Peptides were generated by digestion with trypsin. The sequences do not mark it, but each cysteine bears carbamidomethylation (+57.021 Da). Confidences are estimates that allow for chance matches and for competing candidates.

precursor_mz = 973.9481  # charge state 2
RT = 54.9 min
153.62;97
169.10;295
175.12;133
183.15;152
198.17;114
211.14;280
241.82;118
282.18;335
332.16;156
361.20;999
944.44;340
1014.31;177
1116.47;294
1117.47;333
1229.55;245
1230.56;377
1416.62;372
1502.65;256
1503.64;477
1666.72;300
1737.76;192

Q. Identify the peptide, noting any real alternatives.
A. LPAYSGEIGDFFSSDWR
Match confidence: 0.99

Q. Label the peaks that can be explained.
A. PA internal 169.10, y1 175.12, a2 183.15, b2 211.14, b3 282.18, PAY internal 332.16, y2 361.20, y7 944.44, y9 1116.47, y9 isotope 1117.47, y10 1229.55, y13 1502.65

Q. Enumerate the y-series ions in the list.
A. y1, y2, y7, y9, y10 and y13.

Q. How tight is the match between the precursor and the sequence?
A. Calculated m/z 973.9496 implies an error of -1.5 ppm.

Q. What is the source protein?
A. Ribonucleases P/MRP protein subunit POP1 (POP1, P41812), residues 646 to 662.

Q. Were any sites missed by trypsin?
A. Missed sites: 0.